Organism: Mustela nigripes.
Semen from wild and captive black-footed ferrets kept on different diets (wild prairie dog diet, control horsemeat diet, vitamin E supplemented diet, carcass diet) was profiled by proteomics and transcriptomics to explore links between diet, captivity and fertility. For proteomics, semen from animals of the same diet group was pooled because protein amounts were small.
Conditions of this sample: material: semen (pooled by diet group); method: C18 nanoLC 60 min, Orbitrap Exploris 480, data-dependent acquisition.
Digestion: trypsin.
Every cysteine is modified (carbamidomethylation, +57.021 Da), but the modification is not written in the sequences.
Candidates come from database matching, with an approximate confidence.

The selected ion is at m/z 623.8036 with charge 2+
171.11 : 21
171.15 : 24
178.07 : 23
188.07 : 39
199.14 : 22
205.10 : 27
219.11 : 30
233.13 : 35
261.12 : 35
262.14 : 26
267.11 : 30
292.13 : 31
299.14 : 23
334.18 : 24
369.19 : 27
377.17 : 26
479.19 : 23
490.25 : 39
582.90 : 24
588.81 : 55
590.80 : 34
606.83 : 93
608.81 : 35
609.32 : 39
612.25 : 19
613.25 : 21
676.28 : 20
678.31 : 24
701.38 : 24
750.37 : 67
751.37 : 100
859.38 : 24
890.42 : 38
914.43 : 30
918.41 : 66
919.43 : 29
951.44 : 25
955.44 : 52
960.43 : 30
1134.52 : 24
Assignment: LGYYPYIDDK, 90%
Calculated monoisotopic mass: 1245.5918 Da
Precursor mass error: +0.7 ppm
Explained intensity: 15%
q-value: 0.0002
Order not fixed by the main ion series: L1-G2, P5-Y6, D9-K10
Matched peaks:
262.14,y2+
377.17,y3+
490.25,y4+
750.37,y6+
171.11,b2+
334.18,b3+